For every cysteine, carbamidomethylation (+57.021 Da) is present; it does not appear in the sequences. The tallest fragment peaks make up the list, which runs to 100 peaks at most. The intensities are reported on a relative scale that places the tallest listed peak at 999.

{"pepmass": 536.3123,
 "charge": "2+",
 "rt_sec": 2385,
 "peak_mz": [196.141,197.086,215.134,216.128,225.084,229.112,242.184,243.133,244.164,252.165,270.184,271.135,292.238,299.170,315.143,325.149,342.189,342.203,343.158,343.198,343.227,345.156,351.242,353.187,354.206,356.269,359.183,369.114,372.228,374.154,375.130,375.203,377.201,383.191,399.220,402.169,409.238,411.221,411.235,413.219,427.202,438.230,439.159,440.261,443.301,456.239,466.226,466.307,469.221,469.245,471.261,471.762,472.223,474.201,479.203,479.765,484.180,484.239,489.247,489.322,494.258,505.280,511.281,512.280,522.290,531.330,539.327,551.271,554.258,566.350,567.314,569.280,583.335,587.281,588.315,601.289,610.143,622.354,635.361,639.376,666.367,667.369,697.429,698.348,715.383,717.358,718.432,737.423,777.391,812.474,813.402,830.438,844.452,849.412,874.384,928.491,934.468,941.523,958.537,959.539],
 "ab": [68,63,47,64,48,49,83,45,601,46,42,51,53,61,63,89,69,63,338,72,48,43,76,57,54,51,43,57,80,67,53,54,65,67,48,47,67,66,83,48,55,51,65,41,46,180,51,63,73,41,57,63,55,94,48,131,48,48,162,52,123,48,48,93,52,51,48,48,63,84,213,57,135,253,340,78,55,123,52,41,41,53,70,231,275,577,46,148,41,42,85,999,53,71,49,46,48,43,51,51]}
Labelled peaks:
244.164	y2 +PK
375.203	y3 +M
489.247	y4 +N
588.315	y5 +V
717.358	y6 +E
359.183	y6 2+
830.438	y7 +L
958.537	y8 +K
479.765	y8 2+
242.184	b2 +IK
697.429	b6
472.223	y4-NH3
813.402	y7-NH3
471.261	y8-NH3 2+
466.307	b4-H2O
566.350	b5-NH3
325.149	internal EVN-H2O
342.203	internal LEV
343.158	internal EVN
345.156	internal VNM
474.201	internal EVNM
471.762	y8-NH3 2+ 13C
959.539	y8 13C
Proposed peptide: IKLEVNMPK [0.99]
Mods: none; Chemical formula: C48H86N12O13S; Error: -5.4 ppm; Explained intensity: 44%; Backbone bonds with an ion: 7 of 8; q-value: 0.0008; Source protein: Serpin family A member 10 (serpina10b, A0A8C9YVY0); Order not shown by the fragments: P8-K9

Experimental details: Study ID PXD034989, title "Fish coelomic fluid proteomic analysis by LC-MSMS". Digestion enzyme: trypsin. MS/MS acquired on timsTOF Pro.